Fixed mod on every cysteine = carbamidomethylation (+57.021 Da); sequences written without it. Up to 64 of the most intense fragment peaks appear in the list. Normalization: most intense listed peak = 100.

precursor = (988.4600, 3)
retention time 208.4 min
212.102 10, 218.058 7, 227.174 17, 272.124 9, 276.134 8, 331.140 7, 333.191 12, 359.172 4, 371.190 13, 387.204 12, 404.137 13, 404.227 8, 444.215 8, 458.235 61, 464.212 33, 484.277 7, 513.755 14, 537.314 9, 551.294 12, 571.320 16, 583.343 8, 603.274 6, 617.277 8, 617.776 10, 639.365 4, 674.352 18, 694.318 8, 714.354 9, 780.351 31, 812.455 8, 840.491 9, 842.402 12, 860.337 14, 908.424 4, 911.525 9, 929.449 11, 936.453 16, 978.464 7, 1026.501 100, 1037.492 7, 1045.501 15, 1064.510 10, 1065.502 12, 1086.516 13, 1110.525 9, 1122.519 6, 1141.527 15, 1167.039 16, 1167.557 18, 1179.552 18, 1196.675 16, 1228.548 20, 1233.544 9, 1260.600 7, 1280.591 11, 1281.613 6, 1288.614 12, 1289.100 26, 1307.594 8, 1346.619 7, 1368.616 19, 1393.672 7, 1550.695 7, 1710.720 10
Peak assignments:
227.174,b2
331.140,internal-ICG
333.191,y2
387.204,b3
404.137,internal-CGW
404.227,y3
513.755,y9(2+)
551.294,y4
714.354,y5
929.449,y8
1026.501,y9
1037.492,y18-NH3(2+)
1086.516,b9
1110.525,y19(2+)
1141.527,y10
1167.557,y20(2+)
1228.548,y11
1260.600,y21(2+)
1280.591,b22(2+)
1289.100,y22(2+)
1307.594,b23-NH3(2+)
1346.619,b11
Top candidate: LICGWNEGRPYLFQ[Deamidated]SDPSGAYFAWK, probability 55% or LICGWNEGRPYLFQSDPSGAYFAWK via the M+1 peak, probability 40%

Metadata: Taxonomy: Homo sapiens. Sample details: material: glioblastoma cell line cells. Fragment ions were generated by HCD.